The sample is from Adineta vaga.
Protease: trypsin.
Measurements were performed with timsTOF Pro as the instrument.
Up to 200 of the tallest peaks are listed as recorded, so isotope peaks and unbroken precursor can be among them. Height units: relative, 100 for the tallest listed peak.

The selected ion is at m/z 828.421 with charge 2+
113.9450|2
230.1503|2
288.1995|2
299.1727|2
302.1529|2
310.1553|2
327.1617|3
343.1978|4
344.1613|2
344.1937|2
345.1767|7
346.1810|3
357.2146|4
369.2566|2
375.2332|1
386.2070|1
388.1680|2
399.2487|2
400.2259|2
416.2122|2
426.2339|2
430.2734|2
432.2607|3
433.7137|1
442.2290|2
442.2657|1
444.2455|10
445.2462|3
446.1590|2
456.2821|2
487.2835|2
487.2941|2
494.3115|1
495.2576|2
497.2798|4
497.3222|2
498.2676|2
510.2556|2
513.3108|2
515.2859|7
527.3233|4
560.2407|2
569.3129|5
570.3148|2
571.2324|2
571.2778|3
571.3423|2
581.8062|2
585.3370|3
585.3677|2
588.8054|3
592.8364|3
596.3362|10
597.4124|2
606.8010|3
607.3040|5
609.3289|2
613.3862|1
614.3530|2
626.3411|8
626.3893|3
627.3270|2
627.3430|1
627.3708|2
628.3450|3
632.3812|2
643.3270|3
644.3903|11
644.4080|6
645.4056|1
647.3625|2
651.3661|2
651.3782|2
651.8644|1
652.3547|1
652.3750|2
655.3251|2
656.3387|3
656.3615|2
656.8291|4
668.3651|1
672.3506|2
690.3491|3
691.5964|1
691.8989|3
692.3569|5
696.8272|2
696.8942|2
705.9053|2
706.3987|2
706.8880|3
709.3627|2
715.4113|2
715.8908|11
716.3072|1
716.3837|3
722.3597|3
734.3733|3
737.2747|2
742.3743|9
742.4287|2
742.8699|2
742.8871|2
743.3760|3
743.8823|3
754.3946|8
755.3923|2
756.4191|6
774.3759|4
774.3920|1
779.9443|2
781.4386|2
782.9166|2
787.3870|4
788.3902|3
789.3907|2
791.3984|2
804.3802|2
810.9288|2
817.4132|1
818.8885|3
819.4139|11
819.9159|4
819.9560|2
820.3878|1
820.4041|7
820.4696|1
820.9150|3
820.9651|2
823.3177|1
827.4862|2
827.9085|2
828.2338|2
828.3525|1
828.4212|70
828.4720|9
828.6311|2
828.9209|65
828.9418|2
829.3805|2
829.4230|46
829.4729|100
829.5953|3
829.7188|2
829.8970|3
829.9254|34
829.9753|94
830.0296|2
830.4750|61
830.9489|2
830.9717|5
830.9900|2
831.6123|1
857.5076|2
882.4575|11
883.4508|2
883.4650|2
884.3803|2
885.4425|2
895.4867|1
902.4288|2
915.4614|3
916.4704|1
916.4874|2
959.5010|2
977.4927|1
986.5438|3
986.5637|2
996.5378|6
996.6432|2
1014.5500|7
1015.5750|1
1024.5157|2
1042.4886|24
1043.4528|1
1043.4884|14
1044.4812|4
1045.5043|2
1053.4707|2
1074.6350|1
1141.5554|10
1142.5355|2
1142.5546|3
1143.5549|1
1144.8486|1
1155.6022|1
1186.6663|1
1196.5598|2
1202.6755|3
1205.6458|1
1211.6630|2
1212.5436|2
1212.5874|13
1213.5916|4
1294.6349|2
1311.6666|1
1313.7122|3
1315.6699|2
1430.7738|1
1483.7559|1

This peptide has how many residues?
The peptide is 16 residues long.

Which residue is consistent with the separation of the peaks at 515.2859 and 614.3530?
Gap of 99.0671 observed, consistent with residue mass 99.0684 for valine (V).

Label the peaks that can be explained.
ion	m/z
y2 +IR	288.1995
y3 +S	375.2332
y4 +G	432.2607
y5 +H	569.3129
y6 +G	626.3411
y7 +Q	754.3946
y8 +Q	882.4575
y9 +C[Carbamidomethyl]	1042.4886
y10 +V	1141.5554
y10++	571.2778
y11 +A	1212.5874
y11++	606.8010
y12 +V	1311.6666
y12++	656.3387
y14 +TA	1483.7559
y14++	742.3743
b4	345.1767
b5 +V	444.2455
b6 +A	515.2859
b7 +V	614.3530
b8 +C[Carbamidomethyl]	774.3759
b9 +Q	902.4288
y12-NH3	1294.6349
b4-H2O	327.1617
b5-H2O	426.2339
b6-H2O	497.2798
b7-H2O	596.3362
p-H2O++	819.4139
p++	828.4212
internal-ATAV	343.1978
internal-VC[Carbamidomethyl]Q	388.1680
b4 isotope	346.1810
b5 isotope	445.2462
y5 isotope	570.3148
y6 isotope	627.3430
y14++ isotope	742.8699
y14++ 2nd isotope	743.3760
y14++ 3rd isotope	743.8823
y7 isotope	755.3923
p-H2O++ isotope	819.9159
p++ isotope	828.9209
p++ 2nd isotope	829.4230
y8 isotope	883.4650
y9 isotope	1043.4884
y10 isotope	1142.5546
y10 2nd isotope	1143.5549
y11 isotope	1213.5916

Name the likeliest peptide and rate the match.
TATAVAVC[Carbamidomethyl]QQGHGSIR (very high)

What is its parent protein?
Small ribosomal subunit protein uS9 (EDS130_LOCUS1098, A0A813N2K2, Adineta ricciae), residues 17 to 32; number of other genes with the same peptide: 6.

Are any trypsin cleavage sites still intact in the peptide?
Zero missed sites.